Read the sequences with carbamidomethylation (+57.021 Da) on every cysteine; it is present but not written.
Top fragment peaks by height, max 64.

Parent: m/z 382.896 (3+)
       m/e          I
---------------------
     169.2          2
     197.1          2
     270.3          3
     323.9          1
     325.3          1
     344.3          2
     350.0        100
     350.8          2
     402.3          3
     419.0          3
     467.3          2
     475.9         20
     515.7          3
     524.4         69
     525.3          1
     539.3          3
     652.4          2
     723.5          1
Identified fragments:
402.3 → y3+
539.3 → y4+
270.3 → y4++
652.4 → y5+
723.5 → y6+
419.0 → y7++
475.9 → y8++
524.4 → y9++
350.0 → y9+++
Suggested sequence: VPNLAIHLNR (very strong, 99%)
Modified residues: none
Calculated monoisotopic mass: 1145.6669 Da
Share of listed intensity explained: 93%
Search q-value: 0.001
Residues the ladder does not order: L8-R10

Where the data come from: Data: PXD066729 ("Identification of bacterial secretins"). Cell envelopes isolated by mechanical breakage and differential centrifugation, Triton X-100 autolysis, ultracentrifugation, CsCl and sucrose gradients; nozzle-enriched fractions or SDS-PAGE bands trypsin-digested; label-free LC-MS/MS on Orbitrap Elite. Proteins were proteolysed with trypsin. The peptide ions were fragmented by CID; the mass spectrometer was LTQ Orbitrap Elite. Expect fragment mass errors of up to 0.5 m/z.